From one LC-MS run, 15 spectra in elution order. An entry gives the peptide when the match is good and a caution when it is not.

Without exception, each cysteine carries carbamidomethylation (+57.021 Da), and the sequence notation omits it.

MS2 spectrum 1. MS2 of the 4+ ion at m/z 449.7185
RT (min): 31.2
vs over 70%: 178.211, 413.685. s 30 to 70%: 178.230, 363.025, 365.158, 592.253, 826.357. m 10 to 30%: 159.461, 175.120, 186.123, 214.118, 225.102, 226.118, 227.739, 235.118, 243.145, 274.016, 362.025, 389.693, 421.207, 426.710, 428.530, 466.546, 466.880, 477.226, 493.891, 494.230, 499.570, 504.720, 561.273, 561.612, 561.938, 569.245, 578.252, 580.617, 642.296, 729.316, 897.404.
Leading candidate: GK[GG]VNKEEAPHDCAAR (50%); alternatively GKVNK[GG]EEAPHDCAAR (45%)
The peaks do not settle the modification site.
Observed mass: 1794.845 Da
Matched peaks for the leading candidate: 175.120 y(1), 186.123 int(VN-28), 214.118 int(VN), 235.118 int(PH), 243.145 int(NK), 365.158 y(6)^2, 413.685 y(7)^2, 428.530 y(11)^3, 466.546 y(12)^3, 477.226 y(4), 493.891 b(12)^3, 494.230 b(12)^3 iso1, 499.570 y(13)^3, 504.720 y(9)-18^2, 569.245 y(10)-18^2, 578.252 y(10)^2, 592.253 y(5), 642.296 y(11)^2, 729.316 y(6), 826.357 y(7), 897.404 y(8)

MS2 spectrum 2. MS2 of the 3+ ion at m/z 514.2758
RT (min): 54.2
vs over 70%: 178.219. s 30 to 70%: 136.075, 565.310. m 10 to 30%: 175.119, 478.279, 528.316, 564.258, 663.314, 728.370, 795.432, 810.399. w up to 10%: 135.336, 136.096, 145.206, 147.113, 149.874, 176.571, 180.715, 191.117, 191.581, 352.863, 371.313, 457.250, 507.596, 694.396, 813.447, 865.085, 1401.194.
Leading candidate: LK[GG]ATPSTYSGVFR (90%)
Theoretical neutral mass: 1539.8045 Da
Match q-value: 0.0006
Observed mass: 1539.806 Da
Matched peaks: 136.075 imm(Y), 175.119 y(1), 478.279 y(4), 528.316 b(4), 565.310 y(5), 694.396 b(6)-18, 728.370 y(6), 795.432 b(7)-18, 813.447 b(7)

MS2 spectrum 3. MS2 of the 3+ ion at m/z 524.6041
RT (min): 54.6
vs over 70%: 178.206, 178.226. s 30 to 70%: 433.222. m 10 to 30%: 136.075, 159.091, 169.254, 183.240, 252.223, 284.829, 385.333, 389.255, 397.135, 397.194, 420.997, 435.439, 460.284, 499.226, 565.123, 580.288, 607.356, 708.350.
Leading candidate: RFEFQADAFAK[GG]K (85%); alternatively RFEFQADAFAKK[GG] (10%)
The peaks do not settle the modification site.
Theoretical neutral mass: 1570.7892 Da
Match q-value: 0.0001
Observed mass: 1570.790 Da
Matched peaks for the leading candidate: 389.255 y(2), 433.222 b(3), 460.284 y(3), 580.288 b(4), 607.356 y(4), 708.350 b(5)

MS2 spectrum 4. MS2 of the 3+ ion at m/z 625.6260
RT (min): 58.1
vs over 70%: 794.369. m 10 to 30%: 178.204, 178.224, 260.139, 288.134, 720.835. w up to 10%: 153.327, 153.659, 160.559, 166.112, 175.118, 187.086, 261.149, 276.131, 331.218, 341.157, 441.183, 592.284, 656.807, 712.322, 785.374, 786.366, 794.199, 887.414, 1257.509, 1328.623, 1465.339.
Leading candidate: TWFQEYMNSK[GG]DRR (99%)
Theoretical neutral mass: 1873.8530 Da
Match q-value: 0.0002
Observed mass: 1873.856 Da
Matched peaks: 166.112 y(2)^2, 175.118 y(1), 260.139 a(2), 276.131 int(FQ), 288.134 b(2), 331.218 y(2), 592.284 y(8)^2, 656.807 y(9)^2, 712.322 y(10)-17^2, 720.835 y(10)^2, 794.369 y(11)^2, 887.414 y(12)^2

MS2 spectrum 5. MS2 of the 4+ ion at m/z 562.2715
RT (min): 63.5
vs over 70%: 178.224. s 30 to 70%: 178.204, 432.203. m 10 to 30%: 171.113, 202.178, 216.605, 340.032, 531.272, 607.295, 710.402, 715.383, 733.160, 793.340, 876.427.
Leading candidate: QHAQK[GG]MVEFLQCTVPCR (60%)
Observed mass: 2245.057 Da
Matched peaks: 216.605 y(3)^2, 432.203 y(3), 531.272 y(4), 607.295 b(9)^2

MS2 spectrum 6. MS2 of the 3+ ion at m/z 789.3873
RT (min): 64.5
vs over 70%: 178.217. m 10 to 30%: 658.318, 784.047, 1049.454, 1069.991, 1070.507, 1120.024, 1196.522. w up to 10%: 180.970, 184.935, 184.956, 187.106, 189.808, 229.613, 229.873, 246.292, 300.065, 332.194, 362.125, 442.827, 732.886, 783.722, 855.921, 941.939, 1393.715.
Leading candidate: KVEQWKEK[GG]FFEDYYGQK (50%); alternatively KVEQWK[GG]EKFFEDYYGQK (40%)
The peaks do not settle the modification site.
Observed mass: 2365.140 Da
Matched peaks for the leading candidate: 332.194 y(3), 658.318 y(5), 732.886 b(10)^2, 1049.454 y(8), 1069.991 y(15)^2, 1196.522 y(9)

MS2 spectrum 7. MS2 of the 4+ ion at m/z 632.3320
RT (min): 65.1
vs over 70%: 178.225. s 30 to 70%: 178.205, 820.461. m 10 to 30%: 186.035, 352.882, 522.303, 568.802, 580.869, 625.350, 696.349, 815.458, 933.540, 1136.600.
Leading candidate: K[GG]GFSCVKNELLPSHPLELSEK (40%); alternatively KGFSCVK[GG]NELLPSHPLELSEK (20%)
The peaks do not settle the modification site.
Observed mass: 2525.299 Da
Matched peaks for the leading candidate: 568.802 y(10)^2, 625.350 y(11)^2, 815.458 y(7), 1136.600 y(10)

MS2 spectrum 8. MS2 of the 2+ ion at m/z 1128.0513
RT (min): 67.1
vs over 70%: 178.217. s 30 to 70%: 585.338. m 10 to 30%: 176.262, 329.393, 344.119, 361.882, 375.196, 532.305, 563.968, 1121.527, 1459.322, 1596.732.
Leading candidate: IAAYLQSDQFCK[GG]MPINNK (60%)
Observed mass: 2254.088 Da
Matched peaks: 375.196 y(3), 532.305 b(5), 585.338 y(5)

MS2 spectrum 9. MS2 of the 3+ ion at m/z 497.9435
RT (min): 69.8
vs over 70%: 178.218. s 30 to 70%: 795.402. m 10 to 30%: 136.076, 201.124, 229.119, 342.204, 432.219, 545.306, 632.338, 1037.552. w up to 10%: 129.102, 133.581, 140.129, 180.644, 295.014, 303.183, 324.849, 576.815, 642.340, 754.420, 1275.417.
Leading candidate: LDLLK[GG]YSLEQR (99%)
Theoretical neutral mass: 1490.8093 Da
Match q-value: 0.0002
Observed mass: 1490.809 Da
Matched peaks: 136.076 imm(Y), 201.124 a(2), 229.119 b(2), 342.204 b(3), 432.219 y(3), 545.306 y(4), 632.338 y(5), 795.402 y(6), 1037.552 y(7)

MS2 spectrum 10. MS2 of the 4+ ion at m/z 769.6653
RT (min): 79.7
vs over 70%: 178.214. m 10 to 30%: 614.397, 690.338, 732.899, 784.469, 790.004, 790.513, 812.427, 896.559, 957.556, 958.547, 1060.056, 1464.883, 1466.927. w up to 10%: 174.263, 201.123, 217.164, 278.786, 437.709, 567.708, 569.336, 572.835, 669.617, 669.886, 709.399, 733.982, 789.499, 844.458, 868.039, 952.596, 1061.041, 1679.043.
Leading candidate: LSPGHAAPLLPGGWVTGPPDK[GG]EPLGSAIAR (60%)
Observed mass: 3074.632 Da
Matched peaks: 201.123 b(2), 732.899 y(13)^2, 784.469 y(8), 844.458 b(9), 957.556 b(10), 1060.056 y(20)^2

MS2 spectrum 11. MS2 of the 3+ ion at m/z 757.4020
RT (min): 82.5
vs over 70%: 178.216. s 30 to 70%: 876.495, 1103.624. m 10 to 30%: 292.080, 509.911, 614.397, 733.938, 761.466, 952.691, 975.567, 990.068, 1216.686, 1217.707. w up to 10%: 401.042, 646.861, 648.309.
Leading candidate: MCGNVK[GG]HLIQVDFGVLAVR (90%)
Theoretical neutral mass: 2269.1824 Da
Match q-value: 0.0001
Observed mass: 2269.184 Da
Matched peaks: 292.080 b(2), 614.397 y(6), 648.309 b(10)^2, 733.938 y(13)^2, 761.466 y(7), 876.495 y(8), 975.567 y(9), 990.068 y(17)^2, 1103.624 y(10), 1216.686 y(11)

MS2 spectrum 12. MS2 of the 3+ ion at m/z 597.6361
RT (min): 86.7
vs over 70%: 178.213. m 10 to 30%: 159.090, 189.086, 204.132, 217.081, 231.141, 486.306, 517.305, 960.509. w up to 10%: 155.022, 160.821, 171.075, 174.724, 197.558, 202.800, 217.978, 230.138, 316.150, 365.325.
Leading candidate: SEWSDLLSDLQK[GG]AGK (85%)
Theoretical neutral mass: 1789.8846 Da
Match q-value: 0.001
Observed mass: 1789.886 Da
Matched peaks: 159.090 imm(W), 189.086 a(2), 204.132 y(2), 217.081 b(2), 316.150 int(SDL), 517.305 y(4), 960.509 y(8)

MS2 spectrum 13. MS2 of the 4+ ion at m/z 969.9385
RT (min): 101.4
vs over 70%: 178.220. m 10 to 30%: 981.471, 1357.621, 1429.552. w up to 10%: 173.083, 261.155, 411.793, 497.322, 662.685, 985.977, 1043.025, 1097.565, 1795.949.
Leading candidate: TDFYDQCNDVGLMAYLGTITK[GG]TCNTMNQFVNK (60%)
Observed mass: 3875.725 Da
Matched peaks: 261.155 y(2), 981.471 y(8), 985.977 y(16)^2

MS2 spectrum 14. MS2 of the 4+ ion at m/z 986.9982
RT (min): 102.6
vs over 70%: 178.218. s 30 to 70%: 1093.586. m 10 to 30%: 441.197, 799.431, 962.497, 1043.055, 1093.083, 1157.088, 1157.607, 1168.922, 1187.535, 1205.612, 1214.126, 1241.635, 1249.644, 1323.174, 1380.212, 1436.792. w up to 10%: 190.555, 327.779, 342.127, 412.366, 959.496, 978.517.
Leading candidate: VPEDPTQCFLLFANQTEK[GG]DIILREDLEELQAR (60%)
Observed mass: 3943.964 Da
Matched peaks: 342.127 int(PED), 441.197 b(4), 1093.083 y(17)^2, 1093.586 y(17)^2 iso1, 1157.088 y(18)^2, 1168.922 y(28)^3, 1187.535 b(10), 1205.612 y(19)-17^2, 1214.126 y(19)^2, 1249.644 y(20)^2, 1323.174 y(21)^2

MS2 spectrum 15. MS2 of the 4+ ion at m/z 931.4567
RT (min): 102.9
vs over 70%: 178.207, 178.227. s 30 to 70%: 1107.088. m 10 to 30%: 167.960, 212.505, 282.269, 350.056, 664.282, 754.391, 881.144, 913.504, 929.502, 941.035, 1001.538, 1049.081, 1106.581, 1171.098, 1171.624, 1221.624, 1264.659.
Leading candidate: NCCYLWAVQSTQDSEGDVLSLHLLQLAFGNRK (60%)
Observed mass: 3721.798 Da
Matched peaks: 941.035 y(17)^2, 1049.081 y(19)^2, 1106.581 y(20)^2, 1107.088 y(20)^2 iso1, 1264.659 y(23)^2

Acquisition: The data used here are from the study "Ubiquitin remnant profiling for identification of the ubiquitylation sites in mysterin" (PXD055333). The sample originates from Homo sapiens. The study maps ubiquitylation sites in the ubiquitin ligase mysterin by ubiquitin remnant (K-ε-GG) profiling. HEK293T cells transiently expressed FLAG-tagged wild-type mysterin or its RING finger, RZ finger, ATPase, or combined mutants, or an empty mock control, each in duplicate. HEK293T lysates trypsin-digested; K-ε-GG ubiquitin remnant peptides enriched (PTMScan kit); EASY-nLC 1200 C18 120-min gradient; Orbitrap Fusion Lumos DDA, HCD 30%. Experimental condition: strain: HEK293T; material: cells; genotype: mysterin RING finger and RZ finger mutant (H4014N/H4509A) overexpression; extract: K-ε-GG ubiquitin remnant peptide enrichment. The protein sample was treated with trypsin for digestion. Which instrument and fragmentation? Orbitrap Fusion Lumos and HCD.